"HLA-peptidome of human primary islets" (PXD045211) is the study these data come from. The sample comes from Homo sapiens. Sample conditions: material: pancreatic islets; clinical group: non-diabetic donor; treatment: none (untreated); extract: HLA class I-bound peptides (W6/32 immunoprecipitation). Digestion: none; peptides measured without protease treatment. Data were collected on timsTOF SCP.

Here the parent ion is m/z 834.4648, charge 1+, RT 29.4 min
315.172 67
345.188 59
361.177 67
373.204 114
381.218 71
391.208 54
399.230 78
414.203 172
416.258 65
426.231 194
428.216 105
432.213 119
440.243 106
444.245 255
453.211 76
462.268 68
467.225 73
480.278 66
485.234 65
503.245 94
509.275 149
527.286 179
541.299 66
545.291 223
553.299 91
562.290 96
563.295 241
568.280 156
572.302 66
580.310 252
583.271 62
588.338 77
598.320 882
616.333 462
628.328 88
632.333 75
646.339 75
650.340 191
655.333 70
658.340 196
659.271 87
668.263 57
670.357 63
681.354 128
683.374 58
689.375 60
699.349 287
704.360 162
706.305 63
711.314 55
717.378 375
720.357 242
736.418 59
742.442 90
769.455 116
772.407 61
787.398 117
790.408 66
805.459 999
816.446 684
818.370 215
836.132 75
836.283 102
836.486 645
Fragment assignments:
391.208 y4
462.268 y5 +A
563.295 y6 +T
650.340 y7 +S
373.204 b4
444.245 b5 +A
545.291 b6 +T
616.333 b7 +A
717.378 b8 +T
632.333 y7-18
426.231 b5-18
527.286 b6-18
598.320 b7-18
699.349 b8-18
588.338 a7
689.375 a8
816.446 prec-18
361.177 int STAT
Candidate sequences:
#1 ALSTATATV | 0.99
Modified residues: none | Elemental formula: C35H63N9O14 | Calculated mass: 833.4494 Da | Share of listed intensity explained: 43% | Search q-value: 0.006 | Neutral mass: 833.458 Da